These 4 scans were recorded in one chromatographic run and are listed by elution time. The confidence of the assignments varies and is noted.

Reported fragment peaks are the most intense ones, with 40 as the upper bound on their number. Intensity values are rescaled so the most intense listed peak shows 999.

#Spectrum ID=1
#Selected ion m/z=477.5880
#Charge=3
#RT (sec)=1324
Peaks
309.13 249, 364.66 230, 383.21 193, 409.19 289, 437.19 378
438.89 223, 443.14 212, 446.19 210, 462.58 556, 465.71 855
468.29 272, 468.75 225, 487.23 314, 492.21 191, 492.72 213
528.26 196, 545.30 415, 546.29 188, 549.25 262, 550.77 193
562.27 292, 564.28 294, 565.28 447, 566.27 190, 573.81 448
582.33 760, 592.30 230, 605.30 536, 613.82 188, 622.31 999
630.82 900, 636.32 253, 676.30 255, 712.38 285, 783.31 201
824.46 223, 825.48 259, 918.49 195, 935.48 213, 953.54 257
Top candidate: no confident match

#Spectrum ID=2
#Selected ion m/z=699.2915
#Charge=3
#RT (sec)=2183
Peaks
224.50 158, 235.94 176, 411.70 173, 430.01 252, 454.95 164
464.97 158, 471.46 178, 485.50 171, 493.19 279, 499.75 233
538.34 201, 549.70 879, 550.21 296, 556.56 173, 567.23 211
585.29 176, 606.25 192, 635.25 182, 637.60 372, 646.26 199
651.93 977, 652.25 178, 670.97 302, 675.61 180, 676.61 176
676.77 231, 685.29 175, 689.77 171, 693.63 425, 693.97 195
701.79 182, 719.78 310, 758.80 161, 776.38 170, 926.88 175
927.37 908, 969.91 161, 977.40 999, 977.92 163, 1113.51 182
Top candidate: AATGEEVSAEDLGGADLHC[Carbamidomethyl]R with a calcium ion in place of two protons (+37.947 Da); the site is not settled - 0.40
Fragment matches: 585.29: y4; 499.75: y9++; 1113.51: y10; 719.78: y13++; 926.88: y17++; 977.40: y18++; 651.93: y18+++; 675.61: y19+++; 693.63: precursor-NH3+++

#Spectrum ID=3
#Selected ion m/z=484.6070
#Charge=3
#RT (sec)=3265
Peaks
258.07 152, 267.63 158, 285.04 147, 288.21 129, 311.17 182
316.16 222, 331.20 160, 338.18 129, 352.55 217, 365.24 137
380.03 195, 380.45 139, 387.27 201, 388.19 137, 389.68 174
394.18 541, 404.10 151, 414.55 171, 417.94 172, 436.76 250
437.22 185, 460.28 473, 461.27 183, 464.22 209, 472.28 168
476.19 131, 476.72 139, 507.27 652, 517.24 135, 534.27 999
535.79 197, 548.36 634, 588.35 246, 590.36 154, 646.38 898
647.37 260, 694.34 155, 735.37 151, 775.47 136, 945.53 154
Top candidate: [Carbamidomethyl]-AHQLWLSVEALK - 0.35; else AH[Carbamidomethyl]QLWLSVEALK - 0.05
The doubt is over which residue is modified.
Fragment matches, assuming the first: 460.28: y4; 646.38: y6; 945.53: y8; 394.18: b3; 507.27: b4; 338.18: b5-H2O++

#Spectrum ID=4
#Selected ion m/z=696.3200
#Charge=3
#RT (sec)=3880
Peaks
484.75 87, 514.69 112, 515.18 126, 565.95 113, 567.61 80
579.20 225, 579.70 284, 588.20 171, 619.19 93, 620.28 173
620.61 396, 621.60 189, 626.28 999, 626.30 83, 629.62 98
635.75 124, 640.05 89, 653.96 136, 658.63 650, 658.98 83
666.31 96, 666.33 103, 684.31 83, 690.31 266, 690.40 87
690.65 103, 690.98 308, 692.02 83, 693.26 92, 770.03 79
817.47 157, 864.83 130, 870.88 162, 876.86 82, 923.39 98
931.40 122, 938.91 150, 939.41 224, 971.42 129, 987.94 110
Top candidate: IPHFGYC[Carbamidomethyl]DEIDLTELVK with a calcium ion in place of two protons (+37.947 Da) (unlocalised) - 0.40
Fragment matches: 817.47: y7; 938.91: y15++; 626.28: y15+++; 658.63: y16+++; 514.69: b8++; 579.20: b9++; 635.75: b10++; 693.26: b11++; 864.83: b14++; 690.31: precursor-H2O+++; 690.65: precursor-NH3+++; 579.70: b9++ iso1; 939.41: y15++ iso1

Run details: The sample originates from Homo sapiens. Recorded for this sample: strain: FreeStyle 293-F; material: cells; treatment: biotinylated GCGR agonist; dose: 1 µM; time: 10 min. Proteins were cut into peptides with trypsin.